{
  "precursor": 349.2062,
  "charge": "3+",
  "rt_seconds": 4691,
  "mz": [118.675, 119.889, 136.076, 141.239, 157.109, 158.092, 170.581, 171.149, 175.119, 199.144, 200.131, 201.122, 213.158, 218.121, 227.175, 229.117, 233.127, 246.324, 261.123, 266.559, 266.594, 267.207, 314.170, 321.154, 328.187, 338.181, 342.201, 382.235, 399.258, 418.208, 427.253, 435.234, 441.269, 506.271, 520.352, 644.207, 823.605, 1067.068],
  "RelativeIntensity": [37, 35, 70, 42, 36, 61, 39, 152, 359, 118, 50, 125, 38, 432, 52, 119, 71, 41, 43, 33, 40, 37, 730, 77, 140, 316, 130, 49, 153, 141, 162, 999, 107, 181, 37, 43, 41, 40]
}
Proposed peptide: VVDLLAPYR
Estimated probability: 99%
Chemical formula: C49H80N12O13
Precursor mass error: -0.0 ppm
Explained intensity: 89%
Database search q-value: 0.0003
Organism: Marchantia polymorpha
Precursor neutral mass: 1044.597 Da
Order not shown by the fragments: none
Annotated peaks: [(175.119, "y1 +R"), (338.181, "y2 +Y"), (435.234, "y3 +P"), (218.121, "y3 2+"), (506.271, "y4 +A"), (199.144, "b2 +VV"), (314.170, "b3 +D"), (427.253, "b4 +L"), (157.109, "y1-H2O"), (158.092, "y1-NH3"), (321.154, "y2-NH3"), (418.208, "y3-NH3"), (171.149, "a2"), (399.258, "a4"), (201.122, "internal-DL-CO"), (227.175, "internal-LL"), (229.117, "internal-DL"), (233.127, "internal-PY-CO"), (261.123, "internal-PY"), (328.187, "internal-VDL"), (342.201, "internal-DLL"), (441.269, "internal-VDLL"), (136.076, "imm Y")]

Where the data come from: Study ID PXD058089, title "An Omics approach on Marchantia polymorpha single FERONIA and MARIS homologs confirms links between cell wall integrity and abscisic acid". The sample is from Marchantia polymorpha. Experimental condition: run type: fraction series; material: thallus with rhizoids; pooled conditions: Tak-1, Tak-2, Mpfer-1, Mpmri-1; extract: strong cation exchange fractionation; fraction: SCX fraction 6. Enzyme: trypsin. The measurements used Q Exactive Plus as the mass spectrometer and HCD for fragmentation.